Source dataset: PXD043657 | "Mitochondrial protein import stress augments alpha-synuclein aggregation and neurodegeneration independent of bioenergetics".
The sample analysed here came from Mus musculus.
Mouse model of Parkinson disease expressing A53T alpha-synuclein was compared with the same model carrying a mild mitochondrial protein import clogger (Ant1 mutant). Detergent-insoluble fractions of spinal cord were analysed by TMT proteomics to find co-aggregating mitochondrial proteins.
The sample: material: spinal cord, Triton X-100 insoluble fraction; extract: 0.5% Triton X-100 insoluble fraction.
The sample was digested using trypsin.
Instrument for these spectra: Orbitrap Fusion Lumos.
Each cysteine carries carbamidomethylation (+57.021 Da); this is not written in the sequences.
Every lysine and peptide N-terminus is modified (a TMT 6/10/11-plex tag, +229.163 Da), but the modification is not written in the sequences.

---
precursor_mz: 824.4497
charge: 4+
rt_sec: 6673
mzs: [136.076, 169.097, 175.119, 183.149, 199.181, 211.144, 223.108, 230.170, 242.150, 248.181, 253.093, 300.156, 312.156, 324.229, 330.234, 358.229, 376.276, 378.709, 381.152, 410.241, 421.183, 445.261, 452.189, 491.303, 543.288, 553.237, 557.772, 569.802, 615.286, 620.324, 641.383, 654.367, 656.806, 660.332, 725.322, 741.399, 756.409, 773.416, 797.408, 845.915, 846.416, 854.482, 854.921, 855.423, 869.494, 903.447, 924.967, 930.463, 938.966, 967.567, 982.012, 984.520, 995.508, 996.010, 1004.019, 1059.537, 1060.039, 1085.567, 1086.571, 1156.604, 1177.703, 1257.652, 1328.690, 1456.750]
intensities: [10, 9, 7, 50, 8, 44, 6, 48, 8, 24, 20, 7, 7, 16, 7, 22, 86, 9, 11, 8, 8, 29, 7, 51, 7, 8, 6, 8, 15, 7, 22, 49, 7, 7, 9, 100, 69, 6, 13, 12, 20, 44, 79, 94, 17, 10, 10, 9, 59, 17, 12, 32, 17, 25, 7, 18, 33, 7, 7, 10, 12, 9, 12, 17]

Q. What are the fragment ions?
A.
376.276	y1
491.303	y2
654.367	y3
741.399	y4
854.482	y5
967.567	y6
1177.703	y8
358.229	b1
445.261	b2
641.383	b4
756.409	b5
869.494	b6
984.520	b7
1085.567	b8
1156.604	b9
1257.652	b10
1328.690	b11
1456.750	b12
797.408	b13^2+
854.921	b14^2+
903.447	b15^2+
938.966	b16^2+
995.508	b17^2+
1059.537	b18^2+
845.915	b14-18^2+
846.416	b14-17^2+
330.234	a1
169.097	PA internal
183.149	PL-28 internal
211.144	PL internal
242.150	LQ internal
253.093	HD internal
312.156	PVD internal
324.229	PLL internal
381.152	QHD internal
410.241	PALQ internal
421.183	HDPA internal
452.189	AQHD internal
136.076	Imm-Y
230.170	tag ion
855.423	b14^2+ isotope
996.010	b17^2+ isotope
1060.039	b18^2+ isotope
1086.571	b8 isotope

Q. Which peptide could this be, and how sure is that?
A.
- QSPVDIDTATAQHDPALQPLLISYDK 0.99

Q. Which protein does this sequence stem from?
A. Carbonic anhydrase 2 (Ca2, P00920), residues 28 to 53; it is shared, with other genes numbering 1.